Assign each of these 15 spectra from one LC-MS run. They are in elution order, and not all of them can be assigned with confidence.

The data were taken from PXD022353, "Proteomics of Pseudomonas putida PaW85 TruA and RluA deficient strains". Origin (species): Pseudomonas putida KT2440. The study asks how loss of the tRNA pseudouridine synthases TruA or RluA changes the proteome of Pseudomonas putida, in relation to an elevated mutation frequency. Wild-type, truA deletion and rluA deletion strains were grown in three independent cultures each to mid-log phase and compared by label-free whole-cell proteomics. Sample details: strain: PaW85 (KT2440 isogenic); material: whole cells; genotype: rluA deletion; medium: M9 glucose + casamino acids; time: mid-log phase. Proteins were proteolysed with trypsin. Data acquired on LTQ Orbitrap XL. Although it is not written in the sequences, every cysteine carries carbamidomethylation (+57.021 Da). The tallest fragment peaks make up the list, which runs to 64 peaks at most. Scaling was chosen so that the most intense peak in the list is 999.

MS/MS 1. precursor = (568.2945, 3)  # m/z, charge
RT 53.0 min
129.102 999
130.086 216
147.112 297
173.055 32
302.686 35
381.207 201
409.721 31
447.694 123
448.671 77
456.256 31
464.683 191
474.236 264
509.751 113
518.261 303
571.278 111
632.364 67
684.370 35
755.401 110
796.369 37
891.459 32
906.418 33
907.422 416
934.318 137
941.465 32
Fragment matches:
y_1+	147.112
y_4+	456.256
y_5+	571.278
y_6+	684.370
y_7+	755.401
y_9+	941.465
b_6+	632.364
b_7++	381.207
b_8++	409.721
b_9++	474.236
b_10++	509.751
y_1-H2O+	129.102
y_1-NH3+	130.086
Best match: HRPAGLEGEALDAHTK at M+1
Reliability: 99%
Other contenders: none

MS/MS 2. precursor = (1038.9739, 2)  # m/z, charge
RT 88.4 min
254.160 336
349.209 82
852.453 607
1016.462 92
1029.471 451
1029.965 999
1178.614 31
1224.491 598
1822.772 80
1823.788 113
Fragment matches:
y_10+	1224.491
y_16+	1822.772
b_2+	254.160
b_8+	852.453
precursor-H2O++	1029.471
precursor-NH3++	1029.965
y_16+ isotope	1823.788
Best match: RPSVTPVDADCQAQMMNR at M+1
Reliability: 60%
Other contenders: none

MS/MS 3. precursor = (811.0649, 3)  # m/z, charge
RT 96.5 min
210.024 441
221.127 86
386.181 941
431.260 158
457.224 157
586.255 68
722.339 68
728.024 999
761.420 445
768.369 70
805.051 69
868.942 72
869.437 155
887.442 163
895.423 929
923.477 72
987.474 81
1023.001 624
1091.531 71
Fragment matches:
y_4+	431.260
y_8+	895.423
y_17++	887.442
y_19++	987.474
y_20++	1023.001
y_21++	1091.531
y_21+++	728.024
b_3+	386.181
b_4+	457.224
b_5+	586.255
b_15++	768.369
a_2+	221.127
precursor-NH3+++	805.051
Best match: TFHAEAGIVISASHNPHDDNGIK at M+1
Reliability: 90%
Other contenders: none

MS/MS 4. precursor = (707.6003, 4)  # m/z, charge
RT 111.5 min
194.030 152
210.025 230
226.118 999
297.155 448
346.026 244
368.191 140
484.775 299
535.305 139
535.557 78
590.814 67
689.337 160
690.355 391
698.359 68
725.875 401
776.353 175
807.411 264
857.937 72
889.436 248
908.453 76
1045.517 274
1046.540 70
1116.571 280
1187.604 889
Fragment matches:
y_7++	484.775
y_9++	590.814
y_11++	690.355
y_12++	725.875
y_13++	807.411
y_14++	857.937
y_15++	908.453
int(AQP)	297.155
int(AAQP)	368.191
Best match: YKDVYGGEVTTYAAQPDPERKPWR at M+1
Reliability: 90%
Other contenders: none

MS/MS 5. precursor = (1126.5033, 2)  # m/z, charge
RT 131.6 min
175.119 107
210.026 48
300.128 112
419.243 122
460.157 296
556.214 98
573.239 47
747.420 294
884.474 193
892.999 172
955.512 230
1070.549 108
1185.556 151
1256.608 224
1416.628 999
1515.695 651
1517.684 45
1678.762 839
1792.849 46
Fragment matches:
y_1+	175.119
y_3+	419.243
y_7+	747.420
y_8+	884.474
y_9+	955.512
y_10+	1070.549
y_11+	1185.556
y_12+	1256.608
y_13+	1416.628
y_14+	1515.695
y_15+	1678.762
b_3+	300.128
b_4+	460.157
b_5+	573.239
b_5-NH3+	556.214
Best match: GNQCIYVCADDAHGSAIMLR at M+1
Reliability: 99%
Other contenders: none

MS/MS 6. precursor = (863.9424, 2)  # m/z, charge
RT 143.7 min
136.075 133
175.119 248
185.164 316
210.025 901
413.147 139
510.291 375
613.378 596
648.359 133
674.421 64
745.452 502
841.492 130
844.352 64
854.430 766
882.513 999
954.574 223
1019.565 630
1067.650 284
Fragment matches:
y_1+	175.119
y_6+	674.421
y_7+	745.452
y_8+	882.513
y_9+	1019.565
y_9++	510.291
y_11++	648.359
b_6+	844.352
b_3-H2O+	413.147
precursor-H2O++	854.430
immonium Y	136.075
Best match: EWDYLHHAIVTSVR at M+1
Reliability: 90%
Other contenders: none

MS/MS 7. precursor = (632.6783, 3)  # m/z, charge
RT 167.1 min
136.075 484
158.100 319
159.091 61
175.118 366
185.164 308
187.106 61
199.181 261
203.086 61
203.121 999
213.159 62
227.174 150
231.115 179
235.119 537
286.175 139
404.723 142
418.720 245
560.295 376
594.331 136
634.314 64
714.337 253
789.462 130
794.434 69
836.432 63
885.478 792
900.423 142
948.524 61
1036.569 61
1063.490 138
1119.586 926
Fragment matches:
y_1+	175.118
y_8+	885.478
y_10+	1119.586
y_10++	560.295
b_2+	231.115
a_2+	203.121
int(VS)	187.106
int(PH)	235.119
int(VSV)	286.175
Best match: MVSVVFIPHPELTAAQR at M+1
Reliability: 85%
Other contenders: none

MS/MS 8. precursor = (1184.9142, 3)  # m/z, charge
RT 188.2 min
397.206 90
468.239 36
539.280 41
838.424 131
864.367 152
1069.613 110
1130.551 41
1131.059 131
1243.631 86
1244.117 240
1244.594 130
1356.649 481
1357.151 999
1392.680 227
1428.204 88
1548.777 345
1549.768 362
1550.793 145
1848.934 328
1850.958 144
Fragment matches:
y_17+	1848.934
y_21++	1130.551
y_25++	1356.649
b_4+	397.206
b_9+	838.424
int(PVAEAA)	539.280
y_21++ isotope	1131.059
y_25++ isotope	1357.151
Best match: VAEPVAEAAPEPEPQADPHAALLAQVDQCLAEGR at M+3
Reliability: 60%
Other contenders: none

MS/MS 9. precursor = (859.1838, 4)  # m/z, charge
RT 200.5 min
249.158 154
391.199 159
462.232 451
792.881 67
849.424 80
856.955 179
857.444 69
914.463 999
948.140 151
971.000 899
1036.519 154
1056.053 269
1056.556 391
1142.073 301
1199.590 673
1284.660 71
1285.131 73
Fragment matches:
y_14++	856.955
y_15++	914.463
y_16++	971.000
y_18++	1056.053
y_20++	1142.073
y_21++	1199.590
y_23++	1284.660
b_3+	391.199
b_4+	462.232
b_7-NH3+	849.424
a_2+	249.158
y_18++ isotope	1056.556
Best match: LYNAIQYGIDGN(deam)GLIDYDEVERLAVEHKPK
Reliability: 85%
Other contenders: none

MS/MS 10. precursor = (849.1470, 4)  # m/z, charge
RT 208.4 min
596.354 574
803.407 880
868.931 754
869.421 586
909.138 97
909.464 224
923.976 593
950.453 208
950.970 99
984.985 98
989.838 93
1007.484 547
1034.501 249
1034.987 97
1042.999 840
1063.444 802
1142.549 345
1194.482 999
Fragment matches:
y_15++	803.407
y_16++	868.931
y_17++	950.453
y_18++	1007.484
y_19++	1042.999
b_10+	1063.444
b_11+	1194.482
y_19-NH3++	1034.501
Best match: AFEHTAAYDGMIANYMGTIDQAKETLSTEGR at M+2
Reliability: 30%
Other contenders: AFEHTAAYDGMIANYMGTIDQAKDTLSTEAR at M+2, probability 30%
More than one sequence is compatible with the scan.

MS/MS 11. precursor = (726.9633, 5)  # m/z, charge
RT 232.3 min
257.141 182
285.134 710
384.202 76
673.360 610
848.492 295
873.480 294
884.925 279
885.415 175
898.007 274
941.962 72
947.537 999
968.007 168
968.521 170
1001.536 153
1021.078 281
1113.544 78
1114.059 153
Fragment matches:
y_5+	673.360
y_7+	873.480
y_8+	1001.536
y_16++	941.962
Best match: EGQQQIDAAVHSVDRLSHEIEQSAQSIQQLER at M+1
Reliability: 55%
Other contenders: none

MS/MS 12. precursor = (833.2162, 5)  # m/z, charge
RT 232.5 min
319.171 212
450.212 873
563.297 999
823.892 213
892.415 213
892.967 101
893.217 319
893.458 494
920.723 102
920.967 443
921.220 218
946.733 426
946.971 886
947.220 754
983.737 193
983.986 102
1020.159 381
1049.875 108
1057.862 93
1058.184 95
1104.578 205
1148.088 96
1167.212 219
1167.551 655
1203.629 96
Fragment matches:
y_3+	319.171
y_4+	450.212
y_5+	563.297
y_8+	892.415
y_10+	1104.578
y_11+	1203.629
Best match: DDFSQNGLHPQVRPSELPFEVEGQHLVLVDDVLMSGR at M+2
Reliability: 45%
Other contenders: DDFSQN(deam)GLHPQVRPSELPFEVEGQHLVLVDDVLMSGR at M+1, probability 10%
The extra dalton could be deamidation or an isotope peak.

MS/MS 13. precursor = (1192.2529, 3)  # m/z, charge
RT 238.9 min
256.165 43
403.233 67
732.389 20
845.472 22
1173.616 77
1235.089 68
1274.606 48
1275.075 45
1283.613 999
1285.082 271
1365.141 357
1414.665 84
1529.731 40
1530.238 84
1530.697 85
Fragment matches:
y_11+	1173.616
y_24++	1235.089
y_25++	1283.613
y_26++	1365.141
y_27++	1414.665
y_29++	1529.731
b_3+	256.165
b_4+	403.233
b_8+	845.472
y_25-H2O++	1274.606
y_25-NH3++	1275.075
b_25-H2O++	1285.082
y_29++ isotope	1530.238
Best match: AIAFLTEVYPPGADTGAEMLTHDGEETGILLEGR at M+1
Reliability: 60%
Other contenders: none

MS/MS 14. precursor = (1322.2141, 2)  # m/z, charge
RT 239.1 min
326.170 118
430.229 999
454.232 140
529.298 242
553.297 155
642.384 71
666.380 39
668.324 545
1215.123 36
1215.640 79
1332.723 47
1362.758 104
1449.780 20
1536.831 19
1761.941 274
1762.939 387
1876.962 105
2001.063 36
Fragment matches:
y_4+	430.229
y_5+	529.298
y_6+	642.384
y_12+	1362.758
y_13+	1449.780
y_14+	1536.831
y_16+	1761.941
y_17+	1876.962
y_22++	1215.123
b_6+	666.380
int(PLD)	326.170
int(PLDQ)	454.232
int(PLDQV)	553.297
int(PLDQVD)	668.324
y_16+ isotope	1762.939
Best match: IVPLDQVDPQSSPYFSLIIVPGEK at M+2
Reliability: 90%
Other contenders: none

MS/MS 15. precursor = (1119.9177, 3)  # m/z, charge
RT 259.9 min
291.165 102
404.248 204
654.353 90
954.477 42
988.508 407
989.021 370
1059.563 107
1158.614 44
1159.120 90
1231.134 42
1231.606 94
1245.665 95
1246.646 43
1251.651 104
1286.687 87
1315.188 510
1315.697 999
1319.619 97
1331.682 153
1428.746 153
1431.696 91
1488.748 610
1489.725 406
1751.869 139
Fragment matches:
y_3+	291.165
y_4+	404.248
y_11+	1059.563
y_13+	1245.665
y_16+	1488.748
Best match: NGSLSLVVPEANSLGLAMLGGESVDAALDAVISGK at M+3
Reliability: 15%
Other contenders: NGSLSLVVPEANSIGLAMLGGESVDAALDAVISGK at M+3, probability 15%; N(deam)GSLSLVVPEANSLGLAMLGGESVDAALDAVISGK at M+2, probability 15%; NGSLSLVVPEAN(deam)SLGLAMLGGESVDAALDAVISGK at M+2, probability 10%